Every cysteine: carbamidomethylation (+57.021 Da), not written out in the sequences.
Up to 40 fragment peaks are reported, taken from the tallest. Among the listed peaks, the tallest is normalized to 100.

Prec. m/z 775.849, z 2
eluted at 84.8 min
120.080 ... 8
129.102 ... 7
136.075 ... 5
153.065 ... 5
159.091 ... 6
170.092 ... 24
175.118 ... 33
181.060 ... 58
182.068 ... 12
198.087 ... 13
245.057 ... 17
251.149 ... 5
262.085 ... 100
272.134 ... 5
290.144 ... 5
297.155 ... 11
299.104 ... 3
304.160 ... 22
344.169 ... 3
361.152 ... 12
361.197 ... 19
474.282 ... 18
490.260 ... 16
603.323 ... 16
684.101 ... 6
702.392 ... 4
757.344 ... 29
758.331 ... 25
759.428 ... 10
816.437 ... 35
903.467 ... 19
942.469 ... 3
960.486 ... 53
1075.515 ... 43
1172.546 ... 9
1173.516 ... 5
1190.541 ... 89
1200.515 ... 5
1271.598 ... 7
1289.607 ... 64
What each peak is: 159.091 (imm W) | 175.118 (y1+) | 198.087 (b2-CH4SO+) | 245.057 (b2-NH3+) | 262.085 (b2+) | 297.155 (b3-CH4SO+) | 344.169 (y2-NH3+) | 361.152 (b3+) | 361.197 (y2+) | 474.282 (y3+) | 603.323 (y4+) | 702.392 (y5+) | 816.437 (y7+) | 903.467 (y8+) | 942.469 (y9-H2O+) | 960.486 (y9+) | 1075.515 (y10+) | 1173.516 (y11-NH3+) | 1190.541 (y11+) | 1271.598 (y12-H2O+) | 1289.607 (y12+)
Candidate sequences:
1) NM[Oxidation]VDDGSGGVEIWR (99%)
Modified residues: oxidation on M2
Formula: C64H99N19O24S
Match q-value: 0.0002
Protein match: Scinderin (Scin, Q60604)
Position in protein: 389-402
Species: Mus musculus
Peptide ends: one end was not made by the enzyme

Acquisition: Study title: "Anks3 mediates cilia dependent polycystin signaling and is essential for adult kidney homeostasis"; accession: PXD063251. The biological material was derived from Mus musculus. Recorded for this sample: strain: Pkd1 flox/flox; Pax8rtTA; TetOCre; material: primary kidney cell culture; extract: anti-Anks3 immunoprecipitate, 75 kDa gel band. The proteins were cleaved with trypsin. Measured on Q Exactive Plus.